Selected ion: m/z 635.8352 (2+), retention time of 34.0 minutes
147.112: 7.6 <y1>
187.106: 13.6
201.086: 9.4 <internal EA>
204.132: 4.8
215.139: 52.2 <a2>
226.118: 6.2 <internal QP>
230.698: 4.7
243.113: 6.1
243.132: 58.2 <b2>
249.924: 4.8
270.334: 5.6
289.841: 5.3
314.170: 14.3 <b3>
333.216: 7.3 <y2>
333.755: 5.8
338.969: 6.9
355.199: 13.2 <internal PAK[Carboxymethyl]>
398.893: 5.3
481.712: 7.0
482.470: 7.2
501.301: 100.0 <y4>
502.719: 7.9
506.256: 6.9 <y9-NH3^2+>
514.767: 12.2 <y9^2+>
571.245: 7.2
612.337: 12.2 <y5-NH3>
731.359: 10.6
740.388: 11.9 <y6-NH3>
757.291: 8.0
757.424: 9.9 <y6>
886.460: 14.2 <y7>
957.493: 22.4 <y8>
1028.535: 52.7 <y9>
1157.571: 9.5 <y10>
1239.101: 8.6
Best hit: IEAAEQQPAK[Carboxymethyl]K
Posterior probability: 0.70
Other possibilities: something else, 0.30
Measured neutral mass: 1269.656 Da

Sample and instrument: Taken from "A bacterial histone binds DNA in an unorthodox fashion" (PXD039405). The digest was prepared with trypsin. The experiment used HCD for fragmentation.